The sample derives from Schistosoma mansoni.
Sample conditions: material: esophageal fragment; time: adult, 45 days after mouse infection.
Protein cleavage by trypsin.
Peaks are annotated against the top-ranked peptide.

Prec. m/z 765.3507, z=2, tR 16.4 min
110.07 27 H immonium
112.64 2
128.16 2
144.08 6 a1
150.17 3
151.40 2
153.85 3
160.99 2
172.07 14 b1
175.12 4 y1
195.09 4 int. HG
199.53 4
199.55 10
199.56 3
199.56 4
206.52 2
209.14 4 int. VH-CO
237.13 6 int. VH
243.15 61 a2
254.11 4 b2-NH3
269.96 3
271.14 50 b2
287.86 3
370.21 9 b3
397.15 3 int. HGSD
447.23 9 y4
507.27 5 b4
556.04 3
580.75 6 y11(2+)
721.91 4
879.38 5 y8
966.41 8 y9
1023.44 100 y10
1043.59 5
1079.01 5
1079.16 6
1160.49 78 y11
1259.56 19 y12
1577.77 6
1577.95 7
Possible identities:
- (cam)-NVVHGSDSTESANR - 85%
Modified residues: carbamidomethylation on the N-terminus
Formula: C59H96N22O26
Precursor error: +0.2 ppm
Cleavages seen: 8 of 13
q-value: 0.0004
Protein: Nucleoside diphosphate kinase (Smp_092750, A0A3Q0KJ78)
Protein's organism: Schistosoma mansoni
Order not shown by the fragments: D7-E10, S11-N13